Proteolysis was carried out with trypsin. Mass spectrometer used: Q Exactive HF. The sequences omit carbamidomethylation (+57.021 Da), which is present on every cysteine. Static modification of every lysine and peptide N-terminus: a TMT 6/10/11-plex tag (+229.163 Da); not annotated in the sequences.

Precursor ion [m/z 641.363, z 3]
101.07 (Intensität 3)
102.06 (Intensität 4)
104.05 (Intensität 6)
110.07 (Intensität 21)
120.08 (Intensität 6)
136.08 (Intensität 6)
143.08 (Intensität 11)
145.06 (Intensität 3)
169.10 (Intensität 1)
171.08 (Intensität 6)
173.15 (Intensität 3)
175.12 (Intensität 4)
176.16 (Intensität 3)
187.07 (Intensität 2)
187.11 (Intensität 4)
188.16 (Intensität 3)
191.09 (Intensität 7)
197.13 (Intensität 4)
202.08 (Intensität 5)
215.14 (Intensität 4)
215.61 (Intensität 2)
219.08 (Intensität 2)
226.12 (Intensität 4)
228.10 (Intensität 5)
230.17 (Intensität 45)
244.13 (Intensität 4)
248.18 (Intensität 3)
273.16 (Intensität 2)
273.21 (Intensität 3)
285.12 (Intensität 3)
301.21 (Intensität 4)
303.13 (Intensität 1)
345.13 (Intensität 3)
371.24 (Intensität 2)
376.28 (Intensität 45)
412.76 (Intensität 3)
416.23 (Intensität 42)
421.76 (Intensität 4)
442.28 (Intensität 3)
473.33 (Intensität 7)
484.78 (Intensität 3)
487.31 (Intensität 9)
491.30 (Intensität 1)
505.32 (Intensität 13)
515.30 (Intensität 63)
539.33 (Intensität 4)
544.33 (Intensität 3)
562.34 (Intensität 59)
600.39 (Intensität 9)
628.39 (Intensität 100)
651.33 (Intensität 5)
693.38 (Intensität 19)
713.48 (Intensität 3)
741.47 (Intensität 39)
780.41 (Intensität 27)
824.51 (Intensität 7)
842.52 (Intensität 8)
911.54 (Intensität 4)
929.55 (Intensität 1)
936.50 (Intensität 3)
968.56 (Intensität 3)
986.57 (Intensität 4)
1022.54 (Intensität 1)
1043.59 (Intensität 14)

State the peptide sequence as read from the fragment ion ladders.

For the precursor at m/z 641.363 in charge state 3+, the neutral mass is 1921.067 Da.

The y-ion series, read from the C-terminus, with a start of 19.018 (water plus a proton):
y1 376.28: +357.26 = K(+229.16)
y2 505.32: +129.04 = E
y3 562.34: +57.02 = G
y4 693.38: +131.04 = M
y5 780.41: +87.03 = S
y(n) 936.50: +156.09 = possibly R, or G + V (order not shown)
Subtracting the last y ion from MH+: 985.57 = a gap of unknown composition

From a start of one proton (1.007), the b ions read from the N-terminal end:
b1 301.21: +300.20 = A with the terminal +229.16
b2 416.23: +115.02 = D
b3 515.30: +99.07 = V
b4 628.39: +113.09 = L/I
b5 741.47: +113.08 = L/I
b6 842.52: +101.05 = T
b7 929.55: +87.03 = S
b8 986.57: +57.02 = G
b9 1043.59: +57.02 = G

Between the cleavages of b 1043.59 and y 780.41, by the precursor mass: 99.08 = V

It matches ADVIITSGGVSMGEK, which is 1921.060 Da by calculation. The mass differences alone cannot distinguish L from I.

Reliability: 0.99
Assignments: {"376.28": "y1+", "505.32": "y2+", "562.34": "y3+", "693.38": "y4+", "780.41": "y5+", "936.50": "y7+", "301.21": "b1+", "416.23": "b2+", "515.30": "b3+", "628.39": "b4+", "741.47": "b5+", "842.52": "b6+", "929.55": "b7+", "986.57": "b8+", "1043.59": "b9+", "544.33": "y3-H2O+", "824.51": "b6-H2O+", "911.54": "b7-H2O+", "968.56": "b8-H2O+", "273.21": "a1+", "487.31": "a3+", "600.39": "a4+", "713.48": "a5+", "145.06": "internal SG", "169.10": "internal VS-H2O", "187.07": "internal GE", "187.11": "internal VS", "191.09": "internal SM-CO", "197.13": "internal IT-H2O", "202.08": "internal SGG", "215.14": "internal IT", "219.08": "internal SM", "226.12": "internal GVS-H2O", "244.13": "internal GVS", "303.13": "internal TSGG", "102.06": "E immonium", "104.05": "M immonium", "230.17": "whole tag"}